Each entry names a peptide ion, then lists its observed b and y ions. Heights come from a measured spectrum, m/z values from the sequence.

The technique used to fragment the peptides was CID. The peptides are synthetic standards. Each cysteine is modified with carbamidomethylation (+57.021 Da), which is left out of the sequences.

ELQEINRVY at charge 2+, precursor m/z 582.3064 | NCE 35
182.081 27 y1
243.134 2 b2
281.150 10 y2
371.193 7 b3
437.251 11 y3
442.235 20 b7^2+
461.243 25 y7^2+
491.769 100 b8^2+
500.235 7 b4
517.785 3 y8^2+
551.294 45 y4
613.319 12 b5
664.378 16 y5
727.362 3 b6
793.420 18 y6
883.463 15 b7
921.479 7 y7
982.532 39 b8

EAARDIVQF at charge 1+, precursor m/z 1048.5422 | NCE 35
393.213 8 y3
428.225 13 b4
543.252 41 b5
621.324 14 y5
656.336 9 b6
755.405 24 b7
777.425 7 y6
848.462 18 y7
883.463 99 b8
919.500 100 y8

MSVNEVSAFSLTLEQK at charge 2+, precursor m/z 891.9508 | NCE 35
275.171 2 y2
404.214 7 y3
432.191 2 b4
517.298 14 y4
561.234 7 b5
618.346 27 y5
660.302 11 b6
731.430 14 y6
733.380 2 y13^2+
747.334 3 b7
782.914 9 y14^2+
818.462 53 y7
965.440 59 b9
1036.567 26 y9
1052.472 3 b10
1123.599 100 y10
1165.556 4 b11
1222.668 36 y11
1266.604 6 b12
1351.710 8 y12
1379.688 3 b13
1465.753 9 y13
1508.730 5 b14
1636.789 3 b15

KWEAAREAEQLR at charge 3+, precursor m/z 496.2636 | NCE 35
175.119 8 y1
258.134 6 b4^2+
273.156 1 y4^2+
288.203 14 y2
308.674 5 y5^2+
371.703 37 b6^2+
373.196 4 y6^2+
416.262 33 y3
436.225 29 b7^2+
444.224 3 b3
451.246 5 y7^2+
471.743 28 b8^2+
486.765 3 y8^2+
515.261 8 b4
522.283 2 y9^2+
536.265 14 b9^2+
545.304 62 y4
586.298 3 b5
600.294 31 b10^2+
616.341 100 y5
656.836 9 b11^2+
679.844 2 y11^2+
742.399 19 b6
745.384 52 y6
871.442 8 b7
942.479 2 b8

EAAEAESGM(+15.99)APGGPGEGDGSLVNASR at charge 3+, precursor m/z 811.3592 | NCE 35
262.151 2 y2
272.124 1 b3
330.195 2 y6^2+
333.188 3 y3
373.711 2 y7^2+
401.167 4 b4
402.222 2 y8^2+
447.231 15 y4
472.204 5 b5
488.246 5 y10^2+
546.299 25 y5
581.278 6 y12^2+
601.246 11 b6
629.805 24 y13^2+
658.315 14 y14^2+
659.383 12 y6
686.826 8 y15^2+
688.278 11 b7
735.353 100 y16^2+
745.300 8 b8
746.416 15 y7
770.871 37 y17^2+
803.437 10 y8
844.389 6 y18^2+
872.900 51 y19^2+
892.335 19 b9
916.416 26 y20^2+
918.464 9 y9
963.372 59 b10
975.485 24 y10
980.937 10 y21^2+
1016.455 18 y22^2+
1060.425 4 b11
1080.977 6 y23^2+
1104.528 4 y11
1116.495 2 y24^2+
1117.447 9 b12
1152.014 3 y25^2+
1161.549 3 y12
1174.468 17 b13
1258.602 3 y13
1271.521 1 b14
1328.542 2 b15
1457.585 2 b16

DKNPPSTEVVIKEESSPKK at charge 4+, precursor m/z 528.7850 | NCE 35
225.794 21 y6^3+
244.129 17 b2
273.666 6 y5^2+
276.642 2 b5^2+
311.506 2 y8^3+
358.172 15 b3
370.682 2 b7^2+
372.261 6 y3
382.224 8 y10^3+
402.709 4 y7^2+
415.247 25 y11^3+
435.204 8 b8^2+
436.910 4 b12^3+
455.225 8 b4
458.261 8 y12^3+
459.293 6 y4
466.756 25 y8^2+
479.924 4 b13^3+
484.738 10 b9^2+
491.943 19 y13^3+
520.954 15 y14^3+
522.939 35 b14^3+
552.278 2 b5
553.305 12 y15^3+
572.832 65 y10^2+
580.960 4 b16^3+
585.656 100 y16^3+
590.814 4 b11^2+
613.311 12 b17^3+
622.366 62 y11^2+
623.670 48 y17^3+
639.310 8 b6
654.862 2 b12^2+
656.009 8 b18^3+
666.369 4 y18^3+
675.367 4 y6
686.888 40 y12^2+
719.383 15 b13^2+
737.412 17 y13^2+
740.357 6 b7
780.928 19 y14^2+
783.904 12 b14^2+
804.410 10 y7
829.454 15 y15^2+
869.400 15 b8
870.936 4 b16^2+
932.505 2 y8
968.468 4 b9

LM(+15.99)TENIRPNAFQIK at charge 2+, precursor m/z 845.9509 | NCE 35
388.255 14 y3
486.253 14 b8^2+
535.324 29 y4
578.793 29 b10^2+
600.846 29 y10^2+
605.260 14 b5
606.361 29 y5
652.327 14 b11^2+
715.891 29 y12^2+
716.356 86 b12^2+
718.344 29 b6
772.898 71 b13^2+
789.409 43 y13^2+
817.457 100 y7
874.445 57 b7
973.558 29 y8
1156.578 29 b10
1200.685 14 y10
1303.646 29 b11
1430.775 29 y12
1431.705 43 b12
1544.789 14 b13

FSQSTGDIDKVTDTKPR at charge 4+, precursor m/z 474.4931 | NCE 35
175.119 2 y1
235.108 16 b2
251.161 76 y4^2+
272.172 23 y2
272.824 3 y7^3+
315.522 2 y8^3+
359.198 2 y6^2+
363.166 2 b3
391.559 8 y10^3+
400.267 2 y3
408.732 2 y7^2+
429.902 1 y11^3+
482.591 15 y13^3+
501.314 2 y4
511.602 100 y14^3+
530.293 6 y9^2+
554.288 100 y15^3+
583.299 84 y16^3+
586.835 21 y10^2+
589.788 2 b11^2+
616.341 2 y5
644.349 3 y11^2+
672.859 7 y12^2+
697.825 44 b13^2+
717.389 3 y6
723.294 9 b7
766.899 15 y14^2+

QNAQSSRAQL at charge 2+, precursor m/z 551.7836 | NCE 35
243.109 7 b2
260.160 2 y2
314.146 9 b3
331.198 8 y3
386.688 4 b7^2+
422.207 8 b8^2+
430.733 3 y8^2+
442.204 7 b4
486.236 100 b9^2+
487.299 20 y4
529.237 4 b5
574.331 11 y5
661.363 23 y6
772.370 21 b7
789.421 11 y7
843.407 3 b8
860.458 10 y8

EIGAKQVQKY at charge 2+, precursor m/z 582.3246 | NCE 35
182.081 29 y1
243.134 10 b2
300.155 5 b3
310.176 52 y2
363.711 2 b7^2+
371.193 7 b4
397.232 5 y6^2+
427.740 10 b8^2+
432.751 5 y7^2+
438.235 19 y3
461.261 100 y8^2+
491.788 40 b9^2+
499.287 10 b5
517.803 90 y9^2+
537.303 14 y4
627.346 7 b6
665.362 19 y5
726.414 26 b7
793.457 24 y6
854.473 74 b8
864.494 7 y7
921.515 48 y8
982.568 12 b9

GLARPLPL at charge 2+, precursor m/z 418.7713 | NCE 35
132.102 9 y1
171.113 6 b2
229.155 80 y2
242.150 2 b3
304.698 2 b6^2+
353.224 74 b7^2+
390.261 3 y7^2+
398.251 15 b4
439.292 9 y4
495.304 3 b5
595.393 4 y5
608.388 100 b6
666.430 25 y6
705.441 22 b7

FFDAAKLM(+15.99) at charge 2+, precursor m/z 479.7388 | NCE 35
166.053 3 y1
279.137 7 y2
295.144 33 b2
397.216 1 b7^2+
406.205 2 y7^2+
407.232 14 y3
410.171 18 b3
549.307 17 y5
552.245 4 b5
664.333 100 y6
793.424 4 b7
811.402 3 y7